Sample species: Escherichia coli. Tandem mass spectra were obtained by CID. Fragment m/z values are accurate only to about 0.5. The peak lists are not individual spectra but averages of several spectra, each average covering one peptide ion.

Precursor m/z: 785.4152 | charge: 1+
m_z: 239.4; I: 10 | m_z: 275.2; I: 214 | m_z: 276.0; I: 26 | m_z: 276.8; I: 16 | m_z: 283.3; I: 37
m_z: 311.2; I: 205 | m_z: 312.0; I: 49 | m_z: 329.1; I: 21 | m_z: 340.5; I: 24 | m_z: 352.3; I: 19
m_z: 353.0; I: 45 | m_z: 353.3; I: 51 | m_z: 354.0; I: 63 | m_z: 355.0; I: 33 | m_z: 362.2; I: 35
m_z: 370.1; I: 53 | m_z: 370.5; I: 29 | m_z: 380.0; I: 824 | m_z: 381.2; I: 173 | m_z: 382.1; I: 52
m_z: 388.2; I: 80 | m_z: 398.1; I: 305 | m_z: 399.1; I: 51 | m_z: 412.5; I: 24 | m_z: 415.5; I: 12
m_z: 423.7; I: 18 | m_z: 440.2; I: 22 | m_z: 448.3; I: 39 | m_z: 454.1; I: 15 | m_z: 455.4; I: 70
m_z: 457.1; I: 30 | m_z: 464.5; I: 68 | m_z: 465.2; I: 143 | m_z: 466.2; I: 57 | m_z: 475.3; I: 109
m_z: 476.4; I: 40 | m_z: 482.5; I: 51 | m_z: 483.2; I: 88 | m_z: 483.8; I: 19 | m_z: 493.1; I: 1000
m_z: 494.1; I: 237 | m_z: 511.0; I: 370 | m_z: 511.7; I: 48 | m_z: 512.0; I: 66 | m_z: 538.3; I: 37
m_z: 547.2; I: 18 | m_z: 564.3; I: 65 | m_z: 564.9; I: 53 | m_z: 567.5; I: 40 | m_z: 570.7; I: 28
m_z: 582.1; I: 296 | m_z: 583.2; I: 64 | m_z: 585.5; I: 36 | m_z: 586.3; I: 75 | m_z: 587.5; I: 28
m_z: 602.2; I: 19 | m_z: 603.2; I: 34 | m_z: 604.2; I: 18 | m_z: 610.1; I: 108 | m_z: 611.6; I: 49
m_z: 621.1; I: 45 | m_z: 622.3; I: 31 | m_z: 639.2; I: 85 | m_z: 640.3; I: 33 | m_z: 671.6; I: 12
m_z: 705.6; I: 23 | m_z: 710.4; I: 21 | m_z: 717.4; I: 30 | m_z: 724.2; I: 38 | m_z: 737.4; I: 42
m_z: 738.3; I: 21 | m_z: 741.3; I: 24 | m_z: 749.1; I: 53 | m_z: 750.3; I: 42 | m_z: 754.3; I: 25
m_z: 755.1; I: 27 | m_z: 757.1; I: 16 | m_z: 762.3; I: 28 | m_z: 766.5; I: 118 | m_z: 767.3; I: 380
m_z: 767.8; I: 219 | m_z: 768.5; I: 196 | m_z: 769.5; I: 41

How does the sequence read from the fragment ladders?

The precursor at m/z 785.4152 with charge 1+ has a neutral mass of 784.408 Da.

The b-ion series, read from the N-terminus, with a start of 1.007 (one proton):
b(n) 311.2: +310.2 = a gap that may be F + Y, or M(+15.99) + Y (this step gives no order)
b(n) 398.1: +86.9 = S
b(n) 511.0: +112.9 = L/I
b(n) 582.1: +71.1 = A
b(n) 639.2: +57.1 = G
From the last b ion to the whole peptide (MH+ - H2O): 128.2 = K/Q

That gives <310.2>SLAG(K/Q); these steps do not settle the rest. Mass does not tell L from I, so L stands for either.

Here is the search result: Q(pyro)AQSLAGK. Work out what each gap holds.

The gap of 310.2 is Q(pyro)AQ, calculated 310.128.
Total: 784.408 Da calculated, 784.408 Da from the precursor.

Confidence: 99%
Identified fragments: y3+ = 275.2, y5+ = 475.3, b3+ = 311.2, b4+ = 398.1, b5+ = 511.0, b6+ = 582.1, b7+ = 639.2, b4-H2O+ = 380.0, b5-H2O+ = 493.1, a5+ = 483.2, parent-H2O+ = 767.3, b4+ 13C = 399.1, y5+ 13C = 476.4, b5-H2O+ 13C = 494.1, b6+ 13C = 583.2, b7+ 13C = 640.3